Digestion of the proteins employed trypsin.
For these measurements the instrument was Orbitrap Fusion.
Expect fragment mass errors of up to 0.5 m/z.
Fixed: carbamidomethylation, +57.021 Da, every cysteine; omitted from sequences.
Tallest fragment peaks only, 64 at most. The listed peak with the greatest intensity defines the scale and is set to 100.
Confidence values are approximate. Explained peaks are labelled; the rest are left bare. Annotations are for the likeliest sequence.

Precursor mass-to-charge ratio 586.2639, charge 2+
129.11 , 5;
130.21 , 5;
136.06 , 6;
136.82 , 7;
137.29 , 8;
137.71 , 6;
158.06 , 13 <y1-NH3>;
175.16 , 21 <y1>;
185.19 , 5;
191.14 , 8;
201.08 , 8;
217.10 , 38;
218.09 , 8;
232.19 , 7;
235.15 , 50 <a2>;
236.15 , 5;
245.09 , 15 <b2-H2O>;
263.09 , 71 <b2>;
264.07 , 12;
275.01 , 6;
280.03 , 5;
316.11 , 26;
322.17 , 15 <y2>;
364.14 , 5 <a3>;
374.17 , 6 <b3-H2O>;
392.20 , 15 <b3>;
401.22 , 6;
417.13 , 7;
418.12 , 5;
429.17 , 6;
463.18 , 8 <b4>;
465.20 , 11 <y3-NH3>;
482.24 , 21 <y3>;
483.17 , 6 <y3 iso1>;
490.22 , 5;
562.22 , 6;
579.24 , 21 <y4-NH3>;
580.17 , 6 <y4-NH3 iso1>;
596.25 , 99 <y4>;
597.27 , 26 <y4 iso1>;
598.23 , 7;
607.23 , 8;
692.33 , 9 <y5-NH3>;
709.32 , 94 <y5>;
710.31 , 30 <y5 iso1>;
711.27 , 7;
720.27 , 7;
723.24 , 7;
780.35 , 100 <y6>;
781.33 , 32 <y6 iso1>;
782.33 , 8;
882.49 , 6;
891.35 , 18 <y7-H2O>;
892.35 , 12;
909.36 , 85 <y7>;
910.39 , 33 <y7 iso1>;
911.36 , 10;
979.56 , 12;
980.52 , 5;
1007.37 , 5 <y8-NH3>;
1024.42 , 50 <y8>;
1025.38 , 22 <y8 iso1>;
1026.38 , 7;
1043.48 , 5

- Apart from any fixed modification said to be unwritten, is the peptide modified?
  No modification to report.

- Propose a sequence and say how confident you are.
  FDEALNCFR
Posterior probability: 99%

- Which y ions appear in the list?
  y1, y2, y3, y4, y5, y6, y7 and y8.

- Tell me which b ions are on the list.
  b2, b3 and b4.